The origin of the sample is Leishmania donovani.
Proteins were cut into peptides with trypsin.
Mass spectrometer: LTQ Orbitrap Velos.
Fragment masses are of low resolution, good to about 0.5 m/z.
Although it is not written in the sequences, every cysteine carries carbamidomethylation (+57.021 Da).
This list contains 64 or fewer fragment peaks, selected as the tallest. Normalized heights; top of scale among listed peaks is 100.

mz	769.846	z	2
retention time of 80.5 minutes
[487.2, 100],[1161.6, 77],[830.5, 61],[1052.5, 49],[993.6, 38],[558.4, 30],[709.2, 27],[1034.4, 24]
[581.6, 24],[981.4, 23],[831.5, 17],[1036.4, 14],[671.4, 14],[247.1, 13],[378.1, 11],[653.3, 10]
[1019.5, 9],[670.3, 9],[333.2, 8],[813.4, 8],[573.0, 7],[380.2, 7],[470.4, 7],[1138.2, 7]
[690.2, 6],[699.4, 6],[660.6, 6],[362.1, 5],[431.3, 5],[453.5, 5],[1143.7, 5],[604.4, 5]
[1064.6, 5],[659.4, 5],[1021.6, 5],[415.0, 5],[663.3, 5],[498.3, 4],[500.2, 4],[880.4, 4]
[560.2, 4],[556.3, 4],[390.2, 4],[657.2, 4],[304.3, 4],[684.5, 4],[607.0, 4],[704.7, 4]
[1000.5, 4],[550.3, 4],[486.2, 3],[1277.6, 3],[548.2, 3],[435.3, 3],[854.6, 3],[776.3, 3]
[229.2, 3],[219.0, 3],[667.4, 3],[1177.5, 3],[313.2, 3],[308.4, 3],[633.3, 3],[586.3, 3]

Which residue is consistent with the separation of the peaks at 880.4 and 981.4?
Gap of 101.0 observed, consistent with residue mass 101.0 for threonine (T).

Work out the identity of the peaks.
{"390.2": "y3 +QSR", "487.2": "y4 +P", "558.4": "y5 +A", "659.4": "y6 +T", "830.5": "y8 +GN", "993.6": "y9 +Y", "1064.6": "y10 +A", "1161.6": "y11 +P", "581.6": "y11++", "247.1": "b2 +DM", "378.1": "b3 +M", "709.2": "b6 +PAY", "880.4": "b8 +GN", "981.4": "b9 +T", "1052.5": "b10 +A", "1277.6": "b12 +PQ", "813.4": "y8-NH3", "229.2": "b2-H2O", "1034.4": "b10-H2O", "219.0": "a2", "831.5": "y8 13C"}

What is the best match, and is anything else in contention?
DMMPAYGNTAPQSR (99%)

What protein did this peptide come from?
RNA recognition motif family protein (CGC20_15575, A0A3Q8IF50), residues 116 to 129.

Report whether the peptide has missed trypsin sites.
Count: 0.